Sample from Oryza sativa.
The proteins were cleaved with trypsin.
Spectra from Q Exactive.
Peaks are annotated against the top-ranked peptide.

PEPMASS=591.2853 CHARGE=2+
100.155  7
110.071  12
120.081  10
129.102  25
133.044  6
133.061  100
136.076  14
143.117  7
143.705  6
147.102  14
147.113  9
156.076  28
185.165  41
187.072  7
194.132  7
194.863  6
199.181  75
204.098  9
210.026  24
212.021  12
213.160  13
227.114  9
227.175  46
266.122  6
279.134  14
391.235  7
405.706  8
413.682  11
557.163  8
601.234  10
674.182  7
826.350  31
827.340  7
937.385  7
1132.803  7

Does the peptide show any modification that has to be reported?
Yes, modified as follows: carbamidomethylation on C7.

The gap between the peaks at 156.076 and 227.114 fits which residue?
gap=71.038; residue=alanine (A); residue mass=71.037

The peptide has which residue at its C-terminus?
It is histidine (H).

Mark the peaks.
156.076 (y1 +H), 227.114 (y2 +A), 601.234 (y5 +DC[+57.0215]V), 826.350 (y7 +PQ), 413.682 (y7^2), 227.175 (b2 +LL), 937.385 (y8-18), 199.181 (a2), 110.071 (immonium H), 133.044 (immonium C(cam))

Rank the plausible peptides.
1. LLEPQDC[+57.0215]VAH: secure, 99%

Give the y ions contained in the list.
y1, y2, y5 and y7.